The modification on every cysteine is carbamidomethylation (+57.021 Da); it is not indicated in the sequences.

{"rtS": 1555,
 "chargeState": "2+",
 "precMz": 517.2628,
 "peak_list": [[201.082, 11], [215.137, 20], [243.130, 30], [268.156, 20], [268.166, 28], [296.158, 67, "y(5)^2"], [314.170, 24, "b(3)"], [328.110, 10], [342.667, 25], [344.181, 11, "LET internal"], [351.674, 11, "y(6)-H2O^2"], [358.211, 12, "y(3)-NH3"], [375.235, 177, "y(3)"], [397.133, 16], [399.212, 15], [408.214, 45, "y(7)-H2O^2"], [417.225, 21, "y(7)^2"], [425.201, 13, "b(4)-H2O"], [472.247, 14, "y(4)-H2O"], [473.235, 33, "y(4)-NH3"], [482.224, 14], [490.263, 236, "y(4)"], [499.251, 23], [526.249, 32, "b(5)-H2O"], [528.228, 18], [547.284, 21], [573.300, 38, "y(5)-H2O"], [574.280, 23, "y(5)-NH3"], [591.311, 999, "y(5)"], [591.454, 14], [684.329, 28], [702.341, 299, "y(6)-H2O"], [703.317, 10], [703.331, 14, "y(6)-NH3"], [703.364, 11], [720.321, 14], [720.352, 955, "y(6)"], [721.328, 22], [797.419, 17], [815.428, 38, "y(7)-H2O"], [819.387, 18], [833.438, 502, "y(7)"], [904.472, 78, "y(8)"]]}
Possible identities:
1) EALETDSIR (prob. 0.99)
Mods: none
Elemental formula: C42H72N12O18
Calculated monoisotopic mass: 1032.5088 Da
Error: +2.2 ppm
From protein: ATP citrate synthase (NEF87_000072, A0ABY6HJT3)
Protein positions: 100-108
Species: Candidatus Lokiarchaeum
Measured neutral mass: 1032.511 Da
Order taken from the database: S7-R9

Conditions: The sample was prepared from Candidatus Lokiarchaeum ossiferum. Sample details: material: formaldehyde-crosslinked cell lysate; treatment: IgG beads (control); extract: immunoprecipitation, on-bead digest. Proteins were proteolysed with trypsin. The measurements were made on timsTOF HT.